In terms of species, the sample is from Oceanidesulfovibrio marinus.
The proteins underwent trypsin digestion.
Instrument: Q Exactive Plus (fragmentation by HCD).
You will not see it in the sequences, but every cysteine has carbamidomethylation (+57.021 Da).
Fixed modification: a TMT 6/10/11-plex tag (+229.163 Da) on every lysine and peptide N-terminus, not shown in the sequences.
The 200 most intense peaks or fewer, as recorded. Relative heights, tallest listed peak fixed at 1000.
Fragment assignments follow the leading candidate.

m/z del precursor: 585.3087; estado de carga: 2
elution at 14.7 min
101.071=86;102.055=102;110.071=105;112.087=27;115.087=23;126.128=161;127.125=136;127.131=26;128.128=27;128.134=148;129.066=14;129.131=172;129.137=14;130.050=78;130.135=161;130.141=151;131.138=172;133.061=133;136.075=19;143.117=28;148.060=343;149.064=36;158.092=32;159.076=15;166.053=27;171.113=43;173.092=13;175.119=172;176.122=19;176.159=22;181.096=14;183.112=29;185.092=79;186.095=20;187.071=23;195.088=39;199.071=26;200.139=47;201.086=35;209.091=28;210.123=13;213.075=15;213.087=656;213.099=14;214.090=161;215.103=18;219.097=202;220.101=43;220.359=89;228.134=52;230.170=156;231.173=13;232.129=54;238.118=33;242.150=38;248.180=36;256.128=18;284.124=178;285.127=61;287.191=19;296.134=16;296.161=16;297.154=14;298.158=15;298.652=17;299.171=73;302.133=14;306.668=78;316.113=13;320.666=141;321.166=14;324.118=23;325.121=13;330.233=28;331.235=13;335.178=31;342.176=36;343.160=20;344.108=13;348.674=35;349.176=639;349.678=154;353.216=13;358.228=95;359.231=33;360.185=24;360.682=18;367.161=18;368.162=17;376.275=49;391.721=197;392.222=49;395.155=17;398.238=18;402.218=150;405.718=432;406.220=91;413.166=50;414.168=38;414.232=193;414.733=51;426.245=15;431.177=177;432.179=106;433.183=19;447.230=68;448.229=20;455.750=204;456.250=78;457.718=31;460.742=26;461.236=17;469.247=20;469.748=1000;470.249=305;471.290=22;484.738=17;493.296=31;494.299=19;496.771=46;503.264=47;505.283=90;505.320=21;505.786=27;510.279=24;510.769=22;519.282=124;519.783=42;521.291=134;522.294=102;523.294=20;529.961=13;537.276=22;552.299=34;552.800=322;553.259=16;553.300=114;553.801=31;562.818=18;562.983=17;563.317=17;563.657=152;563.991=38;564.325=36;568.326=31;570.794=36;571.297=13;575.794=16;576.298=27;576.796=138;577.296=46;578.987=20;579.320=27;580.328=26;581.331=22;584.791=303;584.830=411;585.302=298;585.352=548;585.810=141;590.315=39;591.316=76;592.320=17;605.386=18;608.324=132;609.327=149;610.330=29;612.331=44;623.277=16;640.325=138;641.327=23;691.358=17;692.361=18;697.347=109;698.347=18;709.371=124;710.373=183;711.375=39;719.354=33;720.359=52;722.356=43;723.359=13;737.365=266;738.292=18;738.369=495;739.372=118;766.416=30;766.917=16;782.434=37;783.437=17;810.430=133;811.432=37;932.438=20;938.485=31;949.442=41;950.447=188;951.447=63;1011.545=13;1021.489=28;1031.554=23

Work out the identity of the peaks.
133.061 [y_1], 232.129 [y_2], 360.185 [y_3], 287.191 [b_1], 402.218 [b_2], 503.264 [b_3], 640.325 [b_4], 320.666 [b_4++], 697.347 [b_5], 349.176 [b_5++], 810.430 [b_6], 405.718 [b_6++], 938.485 [b_7], 469.748 [b_7++], 519.282 [b_8++], 215.103 [y_2-NH3], 342.176 [y_3-H2O], 343.160 [y_3-NH3], 460.742 [b_7-H2O++], 461.236 [b_7-NH3++], 510.279 [b_8-H2O++], 510.769 [b_8-NH3++], 612.331 [a_4], 782.434 [a_6], 576.298 [precursor-H2O++], 576.796 [precursor-NH3++], 296.134 [int THG], 299.171 [int GLQ], 398.238 [int GLQV], 101.071 [Imm-Q], 110.071 [Imm-H], 230.170 [cleaved tag], 126.128 [reporter], 127.125 [reporter], 127.131 [reporter], 128.128 [reporter], 128.134 [reporter], 129.131 [reporter], 129.137 [reporter], 130.135 [reporter], 130.141 [reporter], 131.138 [reporter], 231.173 [cleaved tag isotope], 321.166 [b_4++ isotope], 349.678 [b_5++ isotope], 406.220 [b_6++ isotope], 470.249 [b_7++ isotope], 519.783 [b_8++ isotope], 577.296 [precursor-NH3++ isotope], 641.327 [b_4 isotope], 698.347 [b_5 isotope], 783.437 [a_6 isotope], 811.432 [b_6 isotope]

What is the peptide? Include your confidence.
GDTHGLQVN (prob. 0.99)

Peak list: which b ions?
b1, b2, b3, b4, b5, b6, b7 and b8.

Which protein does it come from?
Chemotaxis protein (E8L03_04815, A0ABX6NDN5), residues 169 to 177; it is shared, with other genes numbering 1.